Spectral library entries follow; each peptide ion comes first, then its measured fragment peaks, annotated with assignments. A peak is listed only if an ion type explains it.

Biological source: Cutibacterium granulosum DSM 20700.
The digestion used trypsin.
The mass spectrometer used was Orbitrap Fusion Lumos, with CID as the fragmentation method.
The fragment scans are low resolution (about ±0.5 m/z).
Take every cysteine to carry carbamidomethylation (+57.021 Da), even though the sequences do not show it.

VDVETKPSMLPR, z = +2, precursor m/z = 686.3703
272.2 <72> = y2
314.2 <27> = b3
443.3 <67> = b4
526.3 <109> = b5-H2O
529.8 <42> = y9^2
544.2 <85> = b5
579.5 <459> = y10^2
603.3 <35> = y5
654.4 <47> = b6-H2O
672.4 <58> = b6
673.6 <27> = b6 M+1
700.4 <999> = y6
701.4 <258> = y6 M+1
828.5 <143> = y7
829.4 <50> = y7 M+1
929.6 <199> = y8
930.5 <46> = y8 M+1
1058.7 <51> = y9
1059.6 <25> = y9 M+1
Estimated confidence: 0.99